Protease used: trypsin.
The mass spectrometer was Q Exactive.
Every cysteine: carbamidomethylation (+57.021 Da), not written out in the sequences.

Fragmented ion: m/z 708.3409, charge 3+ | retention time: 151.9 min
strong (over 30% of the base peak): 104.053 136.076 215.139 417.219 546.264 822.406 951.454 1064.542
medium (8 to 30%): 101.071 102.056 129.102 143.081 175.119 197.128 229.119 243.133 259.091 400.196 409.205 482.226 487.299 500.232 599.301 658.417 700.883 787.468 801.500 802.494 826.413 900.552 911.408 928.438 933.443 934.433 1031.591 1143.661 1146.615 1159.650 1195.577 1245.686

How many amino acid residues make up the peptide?
Peptide length = 17 residues.

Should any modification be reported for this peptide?
No, none.

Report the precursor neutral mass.
Neutral mass = 3 × (m/z − 1.00728) = 2122.001 Da.

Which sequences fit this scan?
QLEEVSNQMLELYEQNR - 0.99

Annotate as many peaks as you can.
175.119: y(1), 417.219: y(3), 546.264: y(4), 822.406: y(6), 951.454: y(7), 1064.542: y(8), 1195.577: y(9), 500.232: b(4), 599.301: b(5), 928.438: b(8), 400.196: y(3)-17, 933.443: y(7)-18, 934.433: y(7)-17, 482.226: b(4)-18, 911.408: b(8)-17, 101.071: a(1), 215.139: int LE-28, 229.119: int EV, 243.133: int LE, 259.091: int EE, 102.056: immonium E, 104.053: immonium M, 136.076: immonium Y

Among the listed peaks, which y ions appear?
y1, y3, y4, y6, y7, y8 and y9.